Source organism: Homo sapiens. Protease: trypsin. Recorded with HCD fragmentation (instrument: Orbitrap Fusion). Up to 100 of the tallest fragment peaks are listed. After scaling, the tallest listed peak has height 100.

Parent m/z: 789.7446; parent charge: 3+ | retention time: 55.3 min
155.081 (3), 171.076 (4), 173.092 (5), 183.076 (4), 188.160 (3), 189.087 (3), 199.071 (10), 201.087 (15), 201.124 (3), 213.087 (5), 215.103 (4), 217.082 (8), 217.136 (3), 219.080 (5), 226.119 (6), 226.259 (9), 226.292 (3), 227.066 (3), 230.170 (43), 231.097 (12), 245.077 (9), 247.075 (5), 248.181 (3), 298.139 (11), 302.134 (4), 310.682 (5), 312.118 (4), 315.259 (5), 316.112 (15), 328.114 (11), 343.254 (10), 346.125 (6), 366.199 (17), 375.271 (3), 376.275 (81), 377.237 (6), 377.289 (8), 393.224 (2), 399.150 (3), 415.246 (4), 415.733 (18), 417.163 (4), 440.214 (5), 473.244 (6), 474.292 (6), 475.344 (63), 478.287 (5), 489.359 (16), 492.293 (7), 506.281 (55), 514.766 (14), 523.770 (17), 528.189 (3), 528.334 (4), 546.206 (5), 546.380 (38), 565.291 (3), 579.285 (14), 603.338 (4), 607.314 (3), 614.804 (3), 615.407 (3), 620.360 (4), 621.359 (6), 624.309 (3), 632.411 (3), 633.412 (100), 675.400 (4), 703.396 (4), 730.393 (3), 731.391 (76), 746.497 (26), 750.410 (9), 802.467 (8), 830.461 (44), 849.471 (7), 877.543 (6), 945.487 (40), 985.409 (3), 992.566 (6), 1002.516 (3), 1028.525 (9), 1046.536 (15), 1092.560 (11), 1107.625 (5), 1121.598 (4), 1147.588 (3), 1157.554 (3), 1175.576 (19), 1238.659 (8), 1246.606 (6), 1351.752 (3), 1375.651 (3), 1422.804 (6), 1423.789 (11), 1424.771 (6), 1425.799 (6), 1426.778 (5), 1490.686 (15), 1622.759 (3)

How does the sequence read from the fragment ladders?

The uncharged mass of the precursor at m/z 789.7446 (3+) is 2366.212 Da.

The y ladder begins at 19.018 (water plus a proton) and is read from the C-terminus:
y1 376.275: +357.257 = K(+229.16)
y2 475.344: +99.069 = V
y3 546.380: +71.036 = A
y4 633.412: +87.032 = S
y5 746.497: +113.085 = L/I
y6 877.543: +131.046 = M
y7 992.566: +115.023 = D
y8 1121.598: +129.032 = E
Gap from the last y ion to MH+: 1245.62 = residues not identified by this step

Reading from the N-terminal end, the b series starts at a proton (1.007):
b1 377.237: +376.230 = F with the terminal +229.16
b2 506.281: +129.044 = E
b3 603.338: +97.057 = P
b4 731.391: +128.053 = Q
b5 830.461: +99.070 = V
b6 945.487: +115.026 = D
b7 1046.536: +101.049 = T
b8 1175.576: +129.040 = E
b9 1246.606: +71.030 = A
b10 1375.651: +129.045 = E
b11 1490.686: +115.035 = D

This spectrum was matched to [+229.1629]-FEPQVDTEAEDMISAVK[+229.1629], which has a computed mass of 2366.208 Da. Telling L from I takes more than these masses.

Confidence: 99%
Explained peaks: internal EA-CO (173.092) | internal EA-H2O (183.076) | internal DT-CO (189.087) | internal DT-H2O (199.071) | internal EA (201.087) | internal IS (201.124) | internal TE-H2O (213.087) | internal VD (215.103) | internal DT (217.082) | internal DM-CO (219.080) | internal PQ (226.119) | internal ED-H2O (227.066) | cleaved tag (230.170) | internal TE (231.097) | internal ED (245.077) | internal DM (247.075) | internal TEA (302.134) | internal AED (316.112) | internal DTE-H2O (328.114) | internal DTE (346.125) | y1 (376.275) | b1 (377.237) | internal DTEA (417.163) | internal PQVD (440.214) | y2 (475.344) | a2 (478.287) | b2 (506.281) | y3 (546.380) | b3 (603.338) | y4-H2O (615.407) | y4 (633.412) | a4 (703.396) | b4 (731.391) | y5 (746.497) | a5 (802.467) | b5 (830.461) | y6 (877.543) | b6 (945.487) | y7 (992.566) | b7-H2O (1028.525) | b7 (1046.536) | y8 (1121.598) | a8 (1147.588) | b8 (1175.576) | b9 (1246.606) | b10 (1375.651) | b11 (1490.686)